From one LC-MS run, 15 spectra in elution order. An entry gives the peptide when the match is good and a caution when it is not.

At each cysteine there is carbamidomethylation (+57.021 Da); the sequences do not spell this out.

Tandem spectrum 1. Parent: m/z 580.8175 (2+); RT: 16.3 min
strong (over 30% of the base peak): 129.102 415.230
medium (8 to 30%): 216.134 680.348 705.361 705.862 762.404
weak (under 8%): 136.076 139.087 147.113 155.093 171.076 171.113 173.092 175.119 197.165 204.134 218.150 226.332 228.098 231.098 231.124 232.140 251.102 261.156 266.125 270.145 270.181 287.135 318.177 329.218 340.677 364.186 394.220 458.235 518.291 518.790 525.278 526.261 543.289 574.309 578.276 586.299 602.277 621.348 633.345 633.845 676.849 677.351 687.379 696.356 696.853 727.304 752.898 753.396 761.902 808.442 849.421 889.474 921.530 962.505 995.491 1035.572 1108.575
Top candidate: TAVTTPKGETR
Reliability: 0.65
Other candidates: AISRDIDTAAK (confidence 0.15)
The fragments do not clearly separate these candidates.
Ions assigned, taking the likeliest candidate:
173.092,b2
175.119,y1
687.379,y6
889.474,y8
Probably co-isolated: SKIGSTENLKHQPGGGK [z=3] - y1 147.113, y2 204.134, b2 216.134, y3 261.156, y4 318.177, b3 329.218, y5 415.230, y6 543.289, y7 680.348, y8 808.442, y9 921.530, y10 1035.572

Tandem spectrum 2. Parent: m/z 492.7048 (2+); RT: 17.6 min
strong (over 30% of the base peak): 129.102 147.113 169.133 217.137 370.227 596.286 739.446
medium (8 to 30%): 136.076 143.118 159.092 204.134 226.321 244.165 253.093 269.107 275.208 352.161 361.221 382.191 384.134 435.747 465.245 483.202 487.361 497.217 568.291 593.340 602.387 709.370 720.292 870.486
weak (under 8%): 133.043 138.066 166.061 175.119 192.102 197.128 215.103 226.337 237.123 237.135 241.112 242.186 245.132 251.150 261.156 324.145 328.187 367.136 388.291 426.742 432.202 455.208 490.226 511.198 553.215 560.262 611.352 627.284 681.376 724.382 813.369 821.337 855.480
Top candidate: YTCQPCR
Reliability: 0.90
Ions assigned:
133.043,immonium C(cam)
136.076,immonium Y
175.119,y1
237.123,a2
432.202,y3
560.262,y4
720.292,y5
821.337,y6

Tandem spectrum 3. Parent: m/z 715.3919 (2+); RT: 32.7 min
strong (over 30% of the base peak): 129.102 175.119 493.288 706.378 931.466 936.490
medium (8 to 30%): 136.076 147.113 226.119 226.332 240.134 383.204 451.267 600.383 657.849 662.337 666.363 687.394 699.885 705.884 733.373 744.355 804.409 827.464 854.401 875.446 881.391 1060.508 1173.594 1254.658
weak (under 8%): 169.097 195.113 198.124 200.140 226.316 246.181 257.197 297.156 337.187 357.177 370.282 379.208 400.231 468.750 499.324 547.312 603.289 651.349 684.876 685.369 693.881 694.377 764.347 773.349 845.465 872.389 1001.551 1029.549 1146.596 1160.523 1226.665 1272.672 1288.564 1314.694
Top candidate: KKIEPEAMLQSR
Reliability: 0.90
Ions assigned:
175.119,y1
257.197,b2
370.282,b3
499.324,b4
651.349,y11++
931.466,y8
1060.508,y9
1173.594,y10
Probably co-isolated: KAEGAGTEEEGTQKESEPQAAADATEVK [z=4] - y1 147.113, b2 200.140, y2 246.181, y5 547.312, y6 662.337, y7 733.373, b8 744.355, y8 804.409, y9 875.446, b13 1288.564

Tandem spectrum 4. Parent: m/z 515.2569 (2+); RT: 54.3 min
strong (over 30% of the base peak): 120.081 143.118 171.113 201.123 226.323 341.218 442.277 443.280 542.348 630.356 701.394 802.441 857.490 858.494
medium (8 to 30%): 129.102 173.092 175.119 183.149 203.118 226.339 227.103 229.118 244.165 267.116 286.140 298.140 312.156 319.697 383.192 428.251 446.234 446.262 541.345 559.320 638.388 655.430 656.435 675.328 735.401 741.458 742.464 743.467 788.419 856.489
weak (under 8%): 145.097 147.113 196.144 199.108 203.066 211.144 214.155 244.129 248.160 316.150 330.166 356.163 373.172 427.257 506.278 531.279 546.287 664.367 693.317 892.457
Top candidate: M[Oxidation]FAAFPTTK
Reliability: 0.90
Ions assigned:
120.081,immonium F
129.102,y1-H2O
147.113,y1
248.160,y2
267.116,a2
428.251,y4-H2O
446.262,y4
664.367,y6
735.401,y7
Probably co-isolated: AVDSLVPIGR [z=2] - b2 171.113, y1 175.119, b3 286.140, b4 373.172, y4 442.277, y5 541.345, y7 741.458, y8 856.489

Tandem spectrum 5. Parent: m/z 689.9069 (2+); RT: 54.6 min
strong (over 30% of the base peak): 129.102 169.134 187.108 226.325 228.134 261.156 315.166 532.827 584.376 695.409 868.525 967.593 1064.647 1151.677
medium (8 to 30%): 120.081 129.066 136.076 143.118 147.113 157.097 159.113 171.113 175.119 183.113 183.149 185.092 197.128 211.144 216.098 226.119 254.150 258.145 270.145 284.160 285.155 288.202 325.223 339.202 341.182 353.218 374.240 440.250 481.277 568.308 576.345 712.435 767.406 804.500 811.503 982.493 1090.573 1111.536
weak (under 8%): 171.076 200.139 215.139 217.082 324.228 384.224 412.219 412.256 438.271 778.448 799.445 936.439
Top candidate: GAVSPVGVQPILNK
Reliability: 0.99
Ions assigned:
129.066,b2
129.102,y1-H2O
143.118,internal AV-CO
147.113,y1
157.097,internal VG
159.113,internal VS-CO
169.134,internal PV-CO
171.113,internal AV
183.149,internal PI-CO
185.092,internal SP
187.108,internal VS
197.128,internal PV
200.139,a3
211.144,internal PI
226.119,internal QP
228.134,b3
254.150,internal PVG
258.145,internal AVS
261.156,y2
284.160,internal VSP
285.155,internal GVQ
315.166,b4
324.228,internal PIL
339.202,internal QPI
341.182,internal SPVG
353.218,internal PVGV
374.240,y3
384.224,a5
412.219,b5
438.271,internal VQPI
481.277,internal PVGVQ
532.827,y10++
568.308,b7
576.345,y11++
584.376,y5
695.409,y6-NH3
712.435,y6
811.503,y7
868.525,y8
967.593,y9
1064.647,y10
1151.677,y11

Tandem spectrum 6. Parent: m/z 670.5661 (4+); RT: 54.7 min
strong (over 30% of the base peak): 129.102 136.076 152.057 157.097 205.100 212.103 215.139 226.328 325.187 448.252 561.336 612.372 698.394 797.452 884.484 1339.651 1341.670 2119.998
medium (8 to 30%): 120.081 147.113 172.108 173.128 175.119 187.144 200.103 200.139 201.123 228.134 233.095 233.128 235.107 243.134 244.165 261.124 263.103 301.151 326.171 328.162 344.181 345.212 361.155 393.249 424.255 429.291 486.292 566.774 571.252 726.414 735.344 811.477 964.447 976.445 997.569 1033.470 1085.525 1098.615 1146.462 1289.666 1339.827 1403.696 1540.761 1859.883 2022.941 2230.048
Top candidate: TMQAQPYSTMHNSNNYLHLSVSR
Reliability: 0.99
Ions assigned:
136.076,immonium Y
172.108,y3-H2O++
175.119,y1
205.100,a2
233.095,b2
328.162,internal QAQ
361.155,b3
448.252,y4
561.336,y5
698.394,y6
811.477,y7
1289.666,y11
1403.696,y12
1540.761,y13
1859.883,y16
2022.941,y17
2119.998,y18
2230.048,y19-H2O
Probably co-isolated: ELTLSANPGITPK [z=2] - y1 147.113, b2 243.134, y2 244.165, b3 344.181, y3 345.212, y6 612.372, y7 726.414, y8 797.452, y9 884.484, y10 997.569, y11 1098.615

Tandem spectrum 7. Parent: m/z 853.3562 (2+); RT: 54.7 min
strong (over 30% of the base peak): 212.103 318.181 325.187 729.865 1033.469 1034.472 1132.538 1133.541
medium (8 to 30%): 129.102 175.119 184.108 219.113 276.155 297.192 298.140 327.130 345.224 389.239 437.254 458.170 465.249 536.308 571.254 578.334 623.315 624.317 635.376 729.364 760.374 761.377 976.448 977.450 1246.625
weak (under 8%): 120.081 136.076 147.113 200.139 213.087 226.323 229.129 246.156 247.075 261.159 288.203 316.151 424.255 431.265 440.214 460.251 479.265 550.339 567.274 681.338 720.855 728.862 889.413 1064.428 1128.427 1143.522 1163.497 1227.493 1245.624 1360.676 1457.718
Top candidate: DSLYVDSDCTM[Oxidation]DIR
Reliability: 0.90
Ions assigned:
136.076,immonium Y
175.119,y1
288.203,y2
298.140,b3-H2O
316.151,b3
1064.428,y9-CH4SO
1128.427,y9
1163.497,y10-CH4SO
1227.493,y10

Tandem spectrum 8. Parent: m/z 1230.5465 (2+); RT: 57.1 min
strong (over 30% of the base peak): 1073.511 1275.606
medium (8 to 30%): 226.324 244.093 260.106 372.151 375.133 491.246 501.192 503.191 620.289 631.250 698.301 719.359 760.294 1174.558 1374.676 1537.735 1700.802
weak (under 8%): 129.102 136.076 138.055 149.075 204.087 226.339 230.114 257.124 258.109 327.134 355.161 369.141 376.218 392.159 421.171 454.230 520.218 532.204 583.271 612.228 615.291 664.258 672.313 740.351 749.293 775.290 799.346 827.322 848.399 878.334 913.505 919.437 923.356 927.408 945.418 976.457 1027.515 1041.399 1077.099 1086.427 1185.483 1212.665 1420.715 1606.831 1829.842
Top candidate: MQDQQEYYVTTPGAEVEDTQK
Reliability: 0.99
Ions assigned:
129.102,y1-H2O
136.076,immonium Y
230.114,internal TQ
244.093,internal QD
257.124,internal QQ
258.109,internal QE
260.106,b2
327.134,internal YY
355.161,internal PGAE
372.151,internal QDQ
375.133,b3
376.218,y3
421.171,internal QEY
454.230,internal PGAEV
491.246,y4
501.192,internal DQQE
503.191,b4
583.271,internal PGAEVE
620.289,y5
631.250,b5
719.359,y6
760.294,b6
848.399,y7
919.437,y8
923.356,b7
976.457,y9
1073.511,y10
1086.427,b8
1174.558,y11
1185.483,b9
1275.606,y12
1374.676,y13
1537.735,y14
1700.802,y15
1829.842,y16

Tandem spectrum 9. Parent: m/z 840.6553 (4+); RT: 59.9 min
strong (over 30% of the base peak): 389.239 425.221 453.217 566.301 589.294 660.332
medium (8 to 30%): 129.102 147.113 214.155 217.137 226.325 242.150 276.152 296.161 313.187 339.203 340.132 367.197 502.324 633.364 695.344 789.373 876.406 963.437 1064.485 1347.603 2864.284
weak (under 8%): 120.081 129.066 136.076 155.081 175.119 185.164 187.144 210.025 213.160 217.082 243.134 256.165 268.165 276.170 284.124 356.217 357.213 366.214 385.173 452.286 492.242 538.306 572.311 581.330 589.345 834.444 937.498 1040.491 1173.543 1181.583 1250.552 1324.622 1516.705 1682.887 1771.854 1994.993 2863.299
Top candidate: QLAALTLEDEEEVKKEADPGETSSEAPSETR
Reliability: 0.90
Ions assigned:
175.119,y1
214.155,a2
242.150,b2
256.165,internal LAA
276.170,y2
284.124,internal ADP
296.161,b3-NH3
313.187,b3
339.203,internal EVK-H2O
357.213,internal EVK
366.214,b4-H2O
367.197,b4-NH3
385.173,internal PGET
492.242,y4
581.330,b6-NH3
589.294,y5
660.332,y6
789.373,y7
876.406,y8
937.498,b9-H2O
963.437,y9
1064.485,y10
1250.552,y12
1324.622,b12-H2O
1347.603,y13
1994.993,b18-H2O
2863.299,y26
2864.284,y26 13C

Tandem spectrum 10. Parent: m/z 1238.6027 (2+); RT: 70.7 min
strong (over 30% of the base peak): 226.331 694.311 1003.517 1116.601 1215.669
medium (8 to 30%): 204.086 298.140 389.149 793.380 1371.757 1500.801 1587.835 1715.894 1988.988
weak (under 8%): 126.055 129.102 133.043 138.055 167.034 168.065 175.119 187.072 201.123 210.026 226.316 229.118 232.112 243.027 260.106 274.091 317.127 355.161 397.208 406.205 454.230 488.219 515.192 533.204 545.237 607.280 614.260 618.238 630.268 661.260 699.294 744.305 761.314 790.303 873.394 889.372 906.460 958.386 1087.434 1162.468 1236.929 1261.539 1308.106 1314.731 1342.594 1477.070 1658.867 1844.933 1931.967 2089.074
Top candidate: VECVGSEGASEGVVLPLVSSNSGSR
Reliability: 0.99
Ions assigned:
133.043,immonium C(cam)
175.119,y1
187.072,internal EG
201.123,a2
229.118,b2
232.112,internal CV-CO
260.106,internal CV
317.127,internal CVG
389.149,b3
406.205,y4
488.219,b4
545.237,b5
607.280,y6
614.260,b6-H2O
694.311,y7
761.314,b7
793.380,y8
889.372,b9
906.460,y9
958.386,b10-H2O
1003.517,y10
1087.434,b11-H2O
1116.601,y11
1162.468,b12
1215.669,y12
1261.539,b13
1314.731,y13
1342.594,b14-H2O
1371.757,y14
1500.801,y15
1587.835,y16
1658.867,y17
1715.894,y18
1844.933,y19
1931.967,y20
1988.988,y21

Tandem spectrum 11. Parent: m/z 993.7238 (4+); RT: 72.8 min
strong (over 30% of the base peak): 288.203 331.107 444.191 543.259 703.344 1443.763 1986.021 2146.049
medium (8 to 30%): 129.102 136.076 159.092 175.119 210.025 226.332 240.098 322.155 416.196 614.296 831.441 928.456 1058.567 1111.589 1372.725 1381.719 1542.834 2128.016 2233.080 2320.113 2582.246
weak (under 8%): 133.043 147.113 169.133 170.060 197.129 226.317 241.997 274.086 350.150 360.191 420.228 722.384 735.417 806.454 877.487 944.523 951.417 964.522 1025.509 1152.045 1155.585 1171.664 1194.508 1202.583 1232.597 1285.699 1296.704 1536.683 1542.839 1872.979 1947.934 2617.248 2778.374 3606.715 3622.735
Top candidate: WYNGTDNKNTPVYVSSPTWENHNGVFSAAGFKDIR
Reliability: 0.90
Ions assigned:
136.076,immonium Y
159.092,immonium W
175.119,y1
288.203,y2
322.155,a2
350.150,b2
360.191,internal PVY
735.417,y6
806.454,y7
877.487,y8
964.522,y9
1111.589,y10
1152.045,y21-NH3++
1194.508,b10
1381.719,y13
1536.683,b13-NH3
1947.934,y17
2146.049,y19
2233.080,y20
2320.113,y21
2582.246,y23
2778.374,y25
3622.735,y33

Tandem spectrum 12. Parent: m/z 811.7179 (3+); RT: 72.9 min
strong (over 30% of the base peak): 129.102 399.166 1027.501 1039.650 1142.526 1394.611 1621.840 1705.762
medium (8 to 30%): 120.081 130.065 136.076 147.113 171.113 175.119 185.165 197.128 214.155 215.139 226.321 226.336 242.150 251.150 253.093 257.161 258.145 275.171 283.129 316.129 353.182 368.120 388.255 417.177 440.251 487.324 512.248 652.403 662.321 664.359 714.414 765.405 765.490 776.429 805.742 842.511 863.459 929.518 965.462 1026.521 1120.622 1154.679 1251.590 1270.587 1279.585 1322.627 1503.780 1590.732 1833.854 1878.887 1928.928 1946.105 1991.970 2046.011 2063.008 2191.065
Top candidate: LGESVQDLSSFDEYSSELKSGR
Reliability: 0.90
Ions assigned:
120.081,immonium F
136.076,immonium Y
171.113,b2
175.119,y1
776.429,y7
863.459,y8
1026.521,y9
1270.587,y11

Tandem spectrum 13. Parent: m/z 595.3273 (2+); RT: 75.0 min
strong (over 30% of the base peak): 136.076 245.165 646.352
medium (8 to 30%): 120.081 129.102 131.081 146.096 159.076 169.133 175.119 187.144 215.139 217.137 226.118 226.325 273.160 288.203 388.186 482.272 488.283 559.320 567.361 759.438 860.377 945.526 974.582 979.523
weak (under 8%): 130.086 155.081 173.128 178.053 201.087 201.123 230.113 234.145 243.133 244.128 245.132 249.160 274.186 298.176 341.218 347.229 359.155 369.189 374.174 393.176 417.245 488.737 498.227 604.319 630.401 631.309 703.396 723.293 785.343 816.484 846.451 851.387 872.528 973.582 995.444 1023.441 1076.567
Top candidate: IMELQDILSK
Reliability: 0.90
Ions assigned:
129.102,y1-H2O
130.086,y1-NH3
217.137,a2
234.145,y2
245.132,b2
347.229,y3
374.174,b3
703.396,y6
816.484,y7
945.526,y8
1076.567,y9

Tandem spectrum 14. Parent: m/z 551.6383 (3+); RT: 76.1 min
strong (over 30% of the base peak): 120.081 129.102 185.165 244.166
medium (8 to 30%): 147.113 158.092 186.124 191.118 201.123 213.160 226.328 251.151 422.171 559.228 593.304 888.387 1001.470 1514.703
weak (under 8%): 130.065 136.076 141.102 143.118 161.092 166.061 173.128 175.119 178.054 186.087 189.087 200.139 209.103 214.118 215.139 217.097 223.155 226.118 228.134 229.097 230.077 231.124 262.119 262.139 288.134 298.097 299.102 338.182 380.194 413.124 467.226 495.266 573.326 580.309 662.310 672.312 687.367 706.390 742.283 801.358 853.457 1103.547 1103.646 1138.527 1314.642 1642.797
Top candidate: NVIHELFLNTLDPK
Reliability: 0.99
Ions assigned:
120.081,immonium F
129.102,y1-H2O
147.113,y1
186.124,a2
214.118,b2
244.166,y2
380.194,internal IHE
573.326,y5
593.304,b5
687.367,y6
706.390,b6
853.457,b7

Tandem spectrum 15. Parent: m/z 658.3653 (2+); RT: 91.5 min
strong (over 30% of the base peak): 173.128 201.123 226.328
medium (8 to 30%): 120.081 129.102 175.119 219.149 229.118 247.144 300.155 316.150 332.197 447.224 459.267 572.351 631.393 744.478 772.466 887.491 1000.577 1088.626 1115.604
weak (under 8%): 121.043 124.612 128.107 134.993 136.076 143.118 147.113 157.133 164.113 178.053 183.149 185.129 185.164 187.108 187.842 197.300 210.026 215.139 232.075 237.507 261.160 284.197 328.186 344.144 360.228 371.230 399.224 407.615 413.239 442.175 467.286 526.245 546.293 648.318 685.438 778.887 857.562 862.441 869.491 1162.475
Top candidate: SLDLDSIINAVR
Reliability: 0.99
Ions assigned:
173.128,a2
175.119,y1
201.123,b2
316.150,b3
344.144,internal DLD
459.267,y4
526.245,b5-H2O
572.351,y5
685.438,y6
772.466,y7
869.491,y8-H2O
887.491,y8
1000.577,y9
1115.604,y10

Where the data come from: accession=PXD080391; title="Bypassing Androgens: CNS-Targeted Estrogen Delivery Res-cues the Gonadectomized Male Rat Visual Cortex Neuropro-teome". In terms of species, the sample is from Rattus norvegicus. The study asks how androgen deprivation by orchiectomy changes the visual cortex proteome of male Brown Norway rats. It also tests whether brain-targeted estradiol delivery from DHED prodrug eye drops reverses these changes. The discovery comparison is intact (naive) versus orchiectomized rats, n=5 each; a second set compares orchiectomized rats given DHED or vehicle eye drops for 21 days. Recorded for this sample: strain: Brown Norway; material: visual cortex. Digestion of the proteins employed trypsin. These spectra were measured on Orbitrap Exploris 480.